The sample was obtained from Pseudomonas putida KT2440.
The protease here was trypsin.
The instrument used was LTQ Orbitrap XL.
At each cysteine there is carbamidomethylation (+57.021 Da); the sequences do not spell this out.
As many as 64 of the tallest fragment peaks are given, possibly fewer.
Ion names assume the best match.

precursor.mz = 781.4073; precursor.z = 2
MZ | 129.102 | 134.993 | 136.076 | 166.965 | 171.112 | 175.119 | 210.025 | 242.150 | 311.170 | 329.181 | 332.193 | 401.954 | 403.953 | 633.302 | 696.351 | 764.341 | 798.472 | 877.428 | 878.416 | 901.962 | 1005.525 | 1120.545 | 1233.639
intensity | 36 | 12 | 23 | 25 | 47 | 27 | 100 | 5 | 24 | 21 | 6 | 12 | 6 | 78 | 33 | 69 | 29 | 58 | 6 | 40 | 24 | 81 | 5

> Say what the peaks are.
175.119 [y1 +R] | 633.302 [y5] | 764.341 [y6 +M] | 877.428 [y7 +L] | 1005.525 [y8 +K] | 1120.545 [y9 +D] | 1233.639 [y10 +I] | 696.351 [y12 2+ +AS] | 171.112 [b2 +VA] | 242.150 [b3 +A] | 329.181 [b4 +S] | 798.472 [b8] | 311.170 [b4-H2O]

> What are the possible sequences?
VAASIDKLMPTMER 0.99

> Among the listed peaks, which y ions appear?
y1, y5, y6, y7, y8, y9, y10 and y12.